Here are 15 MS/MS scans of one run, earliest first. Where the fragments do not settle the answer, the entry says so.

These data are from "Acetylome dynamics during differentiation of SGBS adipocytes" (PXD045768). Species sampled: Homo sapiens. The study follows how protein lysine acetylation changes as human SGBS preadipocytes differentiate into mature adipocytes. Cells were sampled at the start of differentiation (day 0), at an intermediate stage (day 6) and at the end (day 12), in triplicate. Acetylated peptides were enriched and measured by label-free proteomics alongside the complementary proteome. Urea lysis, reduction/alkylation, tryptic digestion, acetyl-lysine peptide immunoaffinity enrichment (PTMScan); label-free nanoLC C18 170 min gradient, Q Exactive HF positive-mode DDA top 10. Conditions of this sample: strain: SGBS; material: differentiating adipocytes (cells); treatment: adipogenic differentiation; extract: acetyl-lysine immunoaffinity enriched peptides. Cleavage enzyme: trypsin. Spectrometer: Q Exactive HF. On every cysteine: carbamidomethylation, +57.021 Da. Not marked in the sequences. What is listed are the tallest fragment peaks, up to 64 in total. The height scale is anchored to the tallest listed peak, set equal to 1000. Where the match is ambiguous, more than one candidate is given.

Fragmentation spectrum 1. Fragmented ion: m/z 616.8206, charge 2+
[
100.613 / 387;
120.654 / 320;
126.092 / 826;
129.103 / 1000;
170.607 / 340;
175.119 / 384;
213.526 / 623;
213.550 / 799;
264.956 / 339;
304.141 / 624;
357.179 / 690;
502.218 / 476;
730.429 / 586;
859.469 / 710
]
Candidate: KDEESK(+42.01)QGLR via the M+1 peak (prob. 70%)
Peak labels:
- K(ac)-NH3 immonium, 126.092
- y1, 175.119
- b4, 502.218
- y6, 730.429
- y7, 859.469

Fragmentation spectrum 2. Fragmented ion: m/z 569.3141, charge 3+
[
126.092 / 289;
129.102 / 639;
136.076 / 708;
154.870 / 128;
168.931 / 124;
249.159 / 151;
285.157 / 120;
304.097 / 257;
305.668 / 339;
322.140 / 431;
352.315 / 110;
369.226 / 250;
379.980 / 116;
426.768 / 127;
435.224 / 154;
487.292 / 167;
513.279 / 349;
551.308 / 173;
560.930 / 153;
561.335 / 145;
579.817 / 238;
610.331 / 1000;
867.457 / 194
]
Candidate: TGYIIKYEKPGSPPR (prob. 99%)
Peak labels:
- Y immonium, 136.076
- y6++, 305.668
- b3, 322.140
- y3, 369.226
- b4, 435.224
- y5, 513.279
- y10++, 579.817
- y6, 610.331

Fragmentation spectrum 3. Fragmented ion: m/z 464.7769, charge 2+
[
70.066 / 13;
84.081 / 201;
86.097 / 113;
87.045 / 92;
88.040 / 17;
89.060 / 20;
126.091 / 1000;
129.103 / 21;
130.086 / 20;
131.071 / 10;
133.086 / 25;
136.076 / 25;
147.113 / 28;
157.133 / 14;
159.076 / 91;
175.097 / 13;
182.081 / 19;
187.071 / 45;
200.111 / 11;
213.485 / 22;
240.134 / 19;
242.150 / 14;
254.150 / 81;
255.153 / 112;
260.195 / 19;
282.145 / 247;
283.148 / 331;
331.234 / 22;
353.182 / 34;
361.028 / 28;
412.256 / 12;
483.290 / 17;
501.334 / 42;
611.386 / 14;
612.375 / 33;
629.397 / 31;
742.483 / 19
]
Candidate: K(+42.01)ALNEALK (prob. 65%)
Peak labels:
- K-NH3 immonium, 84.081
- L/I immonium, 86.097
- K(ac)-NH3 immonium, 126.091
- y1-H2O, 129.103
- y1-NH3, 130.086
- y1, 147.113
- b2, 242.150
- y2, 260.195
- y3, 331.234

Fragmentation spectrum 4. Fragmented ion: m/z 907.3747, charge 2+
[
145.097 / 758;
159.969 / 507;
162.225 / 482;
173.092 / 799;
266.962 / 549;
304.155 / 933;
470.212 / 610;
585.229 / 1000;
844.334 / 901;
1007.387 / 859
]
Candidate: TAVEDQYYCVDCYK (prob. 90%)
Peak labels:
- a2, 145.097
- b2, 173.092
- y3, 470.212
- y4, 585.229
- y6, 844.334
- y7, 1007.387

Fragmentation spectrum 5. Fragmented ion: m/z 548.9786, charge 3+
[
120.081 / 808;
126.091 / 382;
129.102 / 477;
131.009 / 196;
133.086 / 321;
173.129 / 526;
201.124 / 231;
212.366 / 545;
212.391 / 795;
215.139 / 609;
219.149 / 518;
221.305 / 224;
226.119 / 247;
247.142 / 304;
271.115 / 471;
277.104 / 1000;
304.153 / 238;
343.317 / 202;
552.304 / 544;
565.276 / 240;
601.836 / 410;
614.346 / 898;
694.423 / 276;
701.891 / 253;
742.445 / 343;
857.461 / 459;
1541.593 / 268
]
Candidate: ELSLVFVDKPEK(+42.01)AK (prob. 85%)
Peak labels:
- F immonium, 120.081
- K(ac)-NH3 immonium, 126.091
- y1-H2O, 129.102
- y2-NH3, 201.124
- a2, 215.139
- y9++, 552.304
- y10++, 601.836
- y5, 614.346
- y12++, 701.891
- y6, 742.445
- y7, 857.461

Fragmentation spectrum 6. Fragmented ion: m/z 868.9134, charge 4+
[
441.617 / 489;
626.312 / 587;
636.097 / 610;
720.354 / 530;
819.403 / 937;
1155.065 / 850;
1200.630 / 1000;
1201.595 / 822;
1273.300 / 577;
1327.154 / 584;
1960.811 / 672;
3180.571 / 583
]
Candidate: HGMTLTSM(+15.99)YQNSNIQIHHYPNGIVTVNCAR (prob. 35%); else HGM(+15.99)TLTSMYQNSNIQIHHYPNGIVTVNCAR (prob. 25%)
Peak labels for the leading candidate:
- y6, 720.354
- y7, 819.403
- y11, 1200.630

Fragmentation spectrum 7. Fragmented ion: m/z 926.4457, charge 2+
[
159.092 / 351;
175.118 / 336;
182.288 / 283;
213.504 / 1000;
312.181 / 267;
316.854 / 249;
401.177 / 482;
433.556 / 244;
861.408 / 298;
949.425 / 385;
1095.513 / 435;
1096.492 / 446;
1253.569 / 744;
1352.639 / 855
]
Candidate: NTQGVVSAFSTMMSVHR (prob. 90%)
Peak labels:
- y1, 175.118
- y2, 312.181
- b4, 401.177
- y7, 861.408
- y9, 1095.513
- y11, 1253.569
- y12, 1352.639

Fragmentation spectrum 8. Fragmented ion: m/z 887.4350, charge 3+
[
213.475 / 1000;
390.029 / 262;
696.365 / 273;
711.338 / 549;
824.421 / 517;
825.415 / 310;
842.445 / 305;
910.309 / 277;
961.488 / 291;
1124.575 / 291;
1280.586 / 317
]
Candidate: NRPGSALEK(+42.01)EVESMGAHLNAYSTR via the M+1 peak (prob. 90%)
Peak labels:
- b7, 696.365
- y6, 711.338
- y7, 824.421
- b8, 825.415
- y8, 961.488
- b10, 1124.575

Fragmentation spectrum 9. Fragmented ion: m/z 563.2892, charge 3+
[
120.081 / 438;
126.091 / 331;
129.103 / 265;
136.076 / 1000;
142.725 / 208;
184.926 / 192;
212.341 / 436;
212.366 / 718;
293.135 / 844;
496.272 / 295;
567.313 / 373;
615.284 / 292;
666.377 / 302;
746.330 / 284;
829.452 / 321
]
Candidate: HTVGGYMLYVATTFK (prob. 90%)
Peak labels:
- F immonium, 120.081
- y1-H2O, 129.103
- Y immonium, 136.076
- y4, 496.272
- y5, 567.313
- b6, 615.284
- y6, 666.377
- b7, 746.330
- y7, 829.452

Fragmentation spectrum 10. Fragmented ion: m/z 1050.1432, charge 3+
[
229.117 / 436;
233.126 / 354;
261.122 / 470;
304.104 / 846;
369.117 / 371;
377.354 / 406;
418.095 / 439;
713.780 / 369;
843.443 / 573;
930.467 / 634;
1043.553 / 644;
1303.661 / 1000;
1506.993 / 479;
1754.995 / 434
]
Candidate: DIYYNNMEEVCGGEK(+42.01)PYLSPDILEEK via the M+1 peak (prob. 50%)
Peak labels:
- b2, 229.117
- internal PY-CO, 233.126
- internal PY, 261.122
- y7, 843.443
- y8, 930.467
- y9, 1043.553
- y11, 1303.661

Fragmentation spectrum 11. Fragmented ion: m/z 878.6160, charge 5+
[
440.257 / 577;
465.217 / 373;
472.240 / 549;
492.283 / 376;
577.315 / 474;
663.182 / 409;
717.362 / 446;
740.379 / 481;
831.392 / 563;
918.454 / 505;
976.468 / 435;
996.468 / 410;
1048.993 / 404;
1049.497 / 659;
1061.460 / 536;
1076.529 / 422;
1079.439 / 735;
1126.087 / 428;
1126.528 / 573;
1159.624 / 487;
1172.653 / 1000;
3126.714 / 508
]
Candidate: EALKDEYDDLSDLTAAQQETLSDWESQFTFK(+42.01)YHHVGK via the M+2 peak (prob. 60%)
Peak labels:
- y4, 440.257
- y5, 577.315
- y11++, 717.362
- y6, 740.379
- b9, 1079.439
- y18++, 1126.528

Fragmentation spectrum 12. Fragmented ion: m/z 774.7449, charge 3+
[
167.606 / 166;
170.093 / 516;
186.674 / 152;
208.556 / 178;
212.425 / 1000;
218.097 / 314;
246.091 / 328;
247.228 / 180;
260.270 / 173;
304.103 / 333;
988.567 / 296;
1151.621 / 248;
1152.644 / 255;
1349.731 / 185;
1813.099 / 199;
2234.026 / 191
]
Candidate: NMAEQIIQEIYSQIQSKK(+42.01)K via the M+1 peak (prob. 30%); else NMAEQIIQEIYSQIQSK(+42.01)KK via the M+1 peak (prob. 30%)
Peak labels for the leading candidate:
- a2, 218.097
- b2, 246.091
- y8, 988.567
- y9, 1151.621

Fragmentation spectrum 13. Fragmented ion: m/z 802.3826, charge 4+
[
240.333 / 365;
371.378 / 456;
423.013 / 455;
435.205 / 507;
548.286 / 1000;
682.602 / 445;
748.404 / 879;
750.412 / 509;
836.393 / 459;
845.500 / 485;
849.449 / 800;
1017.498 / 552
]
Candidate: DQCTGLQGFLVFHSFGGGTGSGFTSLLMER (prob. 60%)
Peak labels:
- y3, 435.205
- y4, 548.286
- y6, 748.404
- y7, 849.449

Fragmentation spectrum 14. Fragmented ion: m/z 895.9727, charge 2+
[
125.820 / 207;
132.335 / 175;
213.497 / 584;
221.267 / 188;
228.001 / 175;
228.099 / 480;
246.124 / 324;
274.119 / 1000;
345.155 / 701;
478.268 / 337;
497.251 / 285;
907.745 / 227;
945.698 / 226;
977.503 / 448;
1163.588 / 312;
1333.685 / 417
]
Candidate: SWAIGLSVADLAESIMK (prob. 90%)
Peak labels:
- a2, 246.124
- b2, 274.119
- b3, 345.155
- y4, 478.268
- b5-H2O, 497.251
- y9, 977.503
- y11, 1163.588
- y13, 1333.685

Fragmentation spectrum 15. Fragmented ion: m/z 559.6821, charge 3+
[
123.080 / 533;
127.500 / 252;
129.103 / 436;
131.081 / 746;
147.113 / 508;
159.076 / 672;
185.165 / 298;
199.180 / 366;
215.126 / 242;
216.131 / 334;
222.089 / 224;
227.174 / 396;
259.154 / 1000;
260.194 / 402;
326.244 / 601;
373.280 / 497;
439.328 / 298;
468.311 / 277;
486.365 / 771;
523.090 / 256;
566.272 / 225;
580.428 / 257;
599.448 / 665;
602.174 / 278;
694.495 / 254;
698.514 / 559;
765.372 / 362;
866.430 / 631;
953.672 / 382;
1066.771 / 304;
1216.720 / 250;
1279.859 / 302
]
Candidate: TGDLSHLAAIVILLLK (prob. 99%)
Peak labels:
- y1-H2O, 129.103
- a2, 131.081
- y1, 147.113
- b2, 159.076
- internal IL-CO, 199.180
- internal IL, 227.174
- y2, 260.194
- internal IVI, 326.244
- y3, 373.280
- internal IVIL, 439.328
- y4, 486.365
- y5, 599.448
- y6, 698.514
- b9, 866.430
- y9, 953.672